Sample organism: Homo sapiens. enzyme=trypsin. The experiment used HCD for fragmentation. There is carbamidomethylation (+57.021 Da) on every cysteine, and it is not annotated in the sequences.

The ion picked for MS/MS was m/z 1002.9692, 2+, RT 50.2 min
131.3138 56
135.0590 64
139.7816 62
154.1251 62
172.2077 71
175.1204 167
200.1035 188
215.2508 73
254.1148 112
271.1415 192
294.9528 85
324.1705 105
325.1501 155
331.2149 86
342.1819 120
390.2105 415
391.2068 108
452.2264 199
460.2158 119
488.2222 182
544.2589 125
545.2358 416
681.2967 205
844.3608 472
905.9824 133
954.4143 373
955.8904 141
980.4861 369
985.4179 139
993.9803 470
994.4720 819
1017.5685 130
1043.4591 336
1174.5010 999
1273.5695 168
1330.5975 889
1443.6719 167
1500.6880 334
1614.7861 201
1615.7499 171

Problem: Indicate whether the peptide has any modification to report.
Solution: None.

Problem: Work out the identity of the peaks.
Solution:
y1: 175.1204
y3: 452.2264
y6: 681.2967
y7: 844.3608
y9: 1043.4591
y10: 1174.5010
y11: 1273.5695
y12: 1330.5975
y13: 1443.6719
y14: 1500.6880
b2: 200.1035
b3: 271.1415
b4: 342.1819
y8-H2O: 954.4143
b3-NH3: 254.1148
b4-H2O: 324.1705
b4-NH3: 325.1501
b5-NH3: 488.2222
b6-H2O: 544.2589
b6-NH3: 545.2358

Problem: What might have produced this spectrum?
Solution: QAAAYGLGVMAQYGGDNYR, probability 0.99